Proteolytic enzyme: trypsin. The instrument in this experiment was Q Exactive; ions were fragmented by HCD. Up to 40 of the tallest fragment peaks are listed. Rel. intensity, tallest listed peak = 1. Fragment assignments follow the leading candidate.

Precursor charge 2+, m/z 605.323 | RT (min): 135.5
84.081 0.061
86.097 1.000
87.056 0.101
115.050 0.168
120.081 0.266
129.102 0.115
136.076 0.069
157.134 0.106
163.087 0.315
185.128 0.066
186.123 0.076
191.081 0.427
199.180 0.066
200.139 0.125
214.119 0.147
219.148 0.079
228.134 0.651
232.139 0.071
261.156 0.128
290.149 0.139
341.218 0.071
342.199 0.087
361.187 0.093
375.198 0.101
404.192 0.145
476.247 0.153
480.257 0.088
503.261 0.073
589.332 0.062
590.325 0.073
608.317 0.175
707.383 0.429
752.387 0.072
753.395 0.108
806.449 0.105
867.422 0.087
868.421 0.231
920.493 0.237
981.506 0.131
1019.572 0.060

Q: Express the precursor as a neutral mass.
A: It is 1208.631 Da, since (m/z − 1.00728) × 2 gives that value.

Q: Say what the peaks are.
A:
mz,ion
232.139,y2
480.257,y4
608.317,y5
707.383,y6
806.449,y7
920.493,y8
1019.572,y9
191.081,b1
290.149,b2
404.192,b3
503.261,b4
163.087,a1
476.247,internal VQTF
87.056,N immonium
120.081,F immonium

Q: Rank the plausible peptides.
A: [Carbamyl]-FVNVVQTFGR (very likely)

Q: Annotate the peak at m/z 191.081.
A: mz=191.081; ion=b1; description=the first residue (F), charge 1+

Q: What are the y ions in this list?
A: y2, y4, y5, y6, y7, y8 and y9.

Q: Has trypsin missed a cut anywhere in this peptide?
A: The peptide contains none.